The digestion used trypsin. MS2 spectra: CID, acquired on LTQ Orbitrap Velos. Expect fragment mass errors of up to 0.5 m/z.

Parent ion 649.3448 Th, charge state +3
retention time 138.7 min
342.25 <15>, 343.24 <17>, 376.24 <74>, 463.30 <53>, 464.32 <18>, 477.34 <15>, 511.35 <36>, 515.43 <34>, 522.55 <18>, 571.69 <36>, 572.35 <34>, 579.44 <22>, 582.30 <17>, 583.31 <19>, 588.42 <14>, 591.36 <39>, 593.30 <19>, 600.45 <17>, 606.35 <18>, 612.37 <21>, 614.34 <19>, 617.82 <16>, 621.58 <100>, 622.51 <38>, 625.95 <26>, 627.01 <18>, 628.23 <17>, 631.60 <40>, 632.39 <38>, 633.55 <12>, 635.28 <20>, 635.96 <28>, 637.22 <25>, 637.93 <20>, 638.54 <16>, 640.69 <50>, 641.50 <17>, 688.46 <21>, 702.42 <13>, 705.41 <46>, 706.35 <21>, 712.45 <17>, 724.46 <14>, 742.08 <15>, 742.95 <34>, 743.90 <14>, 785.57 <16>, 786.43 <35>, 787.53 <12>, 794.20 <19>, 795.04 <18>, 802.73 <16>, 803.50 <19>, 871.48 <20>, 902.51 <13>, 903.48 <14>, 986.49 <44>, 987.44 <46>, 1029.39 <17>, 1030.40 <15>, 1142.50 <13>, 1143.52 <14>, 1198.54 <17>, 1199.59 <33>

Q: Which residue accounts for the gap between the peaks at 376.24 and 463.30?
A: The gap amounts to 87.06; the matching residue is serine (S) at residue mass 87.03.

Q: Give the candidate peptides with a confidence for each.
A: C(nem)ITDTLQELVNQSK(tmt) 99%

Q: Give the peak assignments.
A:
376.24,y1
463.30,y2
591.36,y3
705.41,y4
342.25,b2
1029.39,b8
515.43,b8++
1142.50,b9
571.69,b9++
621.58,b10++
688.46,y4-NH3
612.37,b10-H2O++
464.32,y2 isotope
706.35,y4 isotope

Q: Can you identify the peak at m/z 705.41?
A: The peak at m/z 705.41 is the ion y4, which here means the last 4 residues (NQSK), charge 1+.

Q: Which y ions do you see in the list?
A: y1, y2, y3 and y4.

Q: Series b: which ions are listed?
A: b2, b8, b9 and b10.

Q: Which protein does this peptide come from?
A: Nuclear pore complex protein Nup155 (Nup155, Q99P88), residues 974 to 987.